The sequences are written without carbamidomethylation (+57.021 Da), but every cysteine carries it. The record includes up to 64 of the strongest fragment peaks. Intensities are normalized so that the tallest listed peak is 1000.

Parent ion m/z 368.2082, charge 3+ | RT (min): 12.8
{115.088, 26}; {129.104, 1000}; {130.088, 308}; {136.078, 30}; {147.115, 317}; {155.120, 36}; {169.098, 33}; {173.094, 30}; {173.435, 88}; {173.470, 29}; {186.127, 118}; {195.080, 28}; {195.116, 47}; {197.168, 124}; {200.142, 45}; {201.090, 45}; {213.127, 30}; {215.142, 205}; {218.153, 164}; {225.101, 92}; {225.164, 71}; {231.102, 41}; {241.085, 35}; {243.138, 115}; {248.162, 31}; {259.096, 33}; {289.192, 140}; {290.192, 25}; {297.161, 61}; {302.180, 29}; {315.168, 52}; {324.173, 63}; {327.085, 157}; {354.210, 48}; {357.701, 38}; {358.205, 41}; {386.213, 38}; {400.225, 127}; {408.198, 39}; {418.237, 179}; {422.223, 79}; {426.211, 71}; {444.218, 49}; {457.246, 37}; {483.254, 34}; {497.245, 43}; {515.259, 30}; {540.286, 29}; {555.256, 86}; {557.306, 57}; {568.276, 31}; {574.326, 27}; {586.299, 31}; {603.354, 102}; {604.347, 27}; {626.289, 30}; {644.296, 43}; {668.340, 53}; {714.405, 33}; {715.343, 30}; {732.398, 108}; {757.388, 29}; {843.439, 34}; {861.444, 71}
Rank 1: KLEEGKEAAK (highly likely, 90%); else KIEEGKEAAK (less likely, 10%)
These differ only by I and L, which have the same mass.
Modified residues: none; Elemental formula: C47H83N13O17; Monoisotopic mass: 1101.6030 Da; Matched intensity: 59%; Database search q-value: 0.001; Organism: Fusobacterium nucleatum; Observed mass: 1101.603 Da; Residues the ladder does not order: K1-L2
Labelled peaks (best match): {"y(1)-18": 129.104, "y(1)-17": 130.088, "y(1)": 147.115, "y(2)-18": 200.142, "y(2)": 218.153, "b(2)-17": 225.164, "y(3)": 289.192, "internal-EGK-18": 297.161, "y(6)^2": 302.180, "internal-EGK": 315.168, "b(3)-17": 354.210, "y(7)-18^2": 357.701, "y(4)-18": 400.225, "y(4)": 418.237, "y(8)-18^2": 422.223, "internal-EEGK": 444.218, "b(4)-17": 483.254, "b(5)": 557.306, "y(6)": 603.354, "y(7)": 732.398, "y(8)-18": 843.439, "y(8)": 861.444}

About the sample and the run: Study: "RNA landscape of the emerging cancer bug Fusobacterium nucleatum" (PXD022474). Derived from Fusobacterium nucleatum subsp. nucleatum ATCC 23726. The sample: strain: ATCC 23726. Digested with trypsin. Instrument: Orbitrap Fusion, HCD.